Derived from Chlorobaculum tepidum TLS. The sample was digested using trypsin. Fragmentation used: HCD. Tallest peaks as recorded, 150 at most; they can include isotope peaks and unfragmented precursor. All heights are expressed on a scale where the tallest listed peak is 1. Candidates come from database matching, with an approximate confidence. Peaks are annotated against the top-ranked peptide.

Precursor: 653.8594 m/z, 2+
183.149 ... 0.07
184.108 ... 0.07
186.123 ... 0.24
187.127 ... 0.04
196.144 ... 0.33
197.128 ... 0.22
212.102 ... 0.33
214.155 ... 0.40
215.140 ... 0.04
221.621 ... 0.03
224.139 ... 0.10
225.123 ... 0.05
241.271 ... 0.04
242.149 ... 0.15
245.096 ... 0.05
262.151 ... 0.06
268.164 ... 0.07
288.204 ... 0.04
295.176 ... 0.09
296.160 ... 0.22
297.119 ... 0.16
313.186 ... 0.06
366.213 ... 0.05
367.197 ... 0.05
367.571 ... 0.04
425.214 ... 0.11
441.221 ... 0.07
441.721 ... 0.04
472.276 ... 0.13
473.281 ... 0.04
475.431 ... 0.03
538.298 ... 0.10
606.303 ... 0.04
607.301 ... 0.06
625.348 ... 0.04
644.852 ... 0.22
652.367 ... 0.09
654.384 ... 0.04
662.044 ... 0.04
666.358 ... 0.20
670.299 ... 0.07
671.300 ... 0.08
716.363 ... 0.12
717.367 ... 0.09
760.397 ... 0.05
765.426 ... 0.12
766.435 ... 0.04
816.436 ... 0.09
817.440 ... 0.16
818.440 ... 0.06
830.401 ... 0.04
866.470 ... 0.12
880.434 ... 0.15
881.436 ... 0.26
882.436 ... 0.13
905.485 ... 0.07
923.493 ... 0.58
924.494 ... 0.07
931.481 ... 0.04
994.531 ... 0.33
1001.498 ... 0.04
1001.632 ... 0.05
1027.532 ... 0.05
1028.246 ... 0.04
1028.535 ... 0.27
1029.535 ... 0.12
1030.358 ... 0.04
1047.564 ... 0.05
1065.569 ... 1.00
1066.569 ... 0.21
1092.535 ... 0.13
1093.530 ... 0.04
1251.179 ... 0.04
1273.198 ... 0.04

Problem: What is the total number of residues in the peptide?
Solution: Peptide length = 12 residues.

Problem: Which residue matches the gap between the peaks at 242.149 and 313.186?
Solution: A residue mass of 71.037, that of alanine (A), matches the observed gap of 71.037.

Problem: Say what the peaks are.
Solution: 1065.569 (y10), 923.493 (y8), 214.155 (a2), 994.531 (y9), 1028.535 (b10-NH3), 296.160 (b3-NH3), 644.852 (precursor-H2O 2+), 1066.569 (y10 isotope), 666.358 (y5), 242.149 (b2), 765.426 (y6), 866.470 (y7), 1029.535 (b10-NH3 isotope), 425.214 (y3), 538.298 (y4), 224.139 (b2-H2O), 295.176 (b3-H2O), 905.485 (y8-H2O), 924.494 (y8 isotope), 262.151 (y2), 313.186 (b3), 367.197 (b4-NH3), 1047.564 (y10-H2O), 225.123 (b2-NH3), 366.213 (b4-H2O), 766.435 (y6 isotope)

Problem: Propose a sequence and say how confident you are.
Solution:
1. QIAAGTVQLYSR (confident, 99%)

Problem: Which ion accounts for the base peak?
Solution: Peak at m/z 1065.569, assigned y10: the last 10 residues (AAGTVQLYSR), charge 1+.

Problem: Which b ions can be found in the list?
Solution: b2 and b3.

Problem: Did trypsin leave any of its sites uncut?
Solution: Missed sites: 0.

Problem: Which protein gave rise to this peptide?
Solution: succinate dehydrogenase (sdhA, Q8KAA0), residues 178 to 189.